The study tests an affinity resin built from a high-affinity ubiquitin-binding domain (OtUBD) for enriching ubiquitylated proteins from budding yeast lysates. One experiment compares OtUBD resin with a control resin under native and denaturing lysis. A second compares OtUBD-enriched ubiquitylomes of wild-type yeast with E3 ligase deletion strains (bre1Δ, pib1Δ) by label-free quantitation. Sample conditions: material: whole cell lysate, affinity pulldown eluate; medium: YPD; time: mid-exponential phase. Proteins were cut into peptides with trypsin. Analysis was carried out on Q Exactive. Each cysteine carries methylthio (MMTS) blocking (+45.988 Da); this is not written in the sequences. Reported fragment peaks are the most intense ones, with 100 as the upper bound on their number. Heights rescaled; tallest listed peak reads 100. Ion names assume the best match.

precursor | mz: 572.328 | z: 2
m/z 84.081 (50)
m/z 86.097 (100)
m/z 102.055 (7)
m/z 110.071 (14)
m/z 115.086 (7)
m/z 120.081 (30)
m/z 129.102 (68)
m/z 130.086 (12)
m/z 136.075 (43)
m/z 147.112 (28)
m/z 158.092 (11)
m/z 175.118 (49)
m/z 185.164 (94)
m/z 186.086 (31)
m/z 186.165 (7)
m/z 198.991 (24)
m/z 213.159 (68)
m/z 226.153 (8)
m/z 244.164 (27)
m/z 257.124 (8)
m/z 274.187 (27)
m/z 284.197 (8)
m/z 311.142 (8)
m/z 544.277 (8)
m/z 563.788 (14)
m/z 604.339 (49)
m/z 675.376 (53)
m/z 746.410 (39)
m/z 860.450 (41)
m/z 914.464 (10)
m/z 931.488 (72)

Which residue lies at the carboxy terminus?
Arginine, written R.

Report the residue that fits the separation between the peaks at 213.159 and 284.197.
A difference of 71.038 is observed; it matches alanine (A), residue mass 71.037.

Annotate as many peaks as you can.
175.12 y1 | 604.34 y5 | 675.38 y6 | 746.41 y7 | 860.45 y8 | 931.49 y9 | 213.16 b2 | 284.20 b3 | 158.09 y1-NH3 | 914.46 y9-NH3 | 185.16 a2 | 186.09 int AN | 257.12 int ANA | 86.10 immonium L/I | 186.17 a2 iso1

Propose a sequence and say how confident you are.
VLANAASTQIR
Confidence in the match: high, 99%

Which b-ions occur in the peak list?
b2 and b3.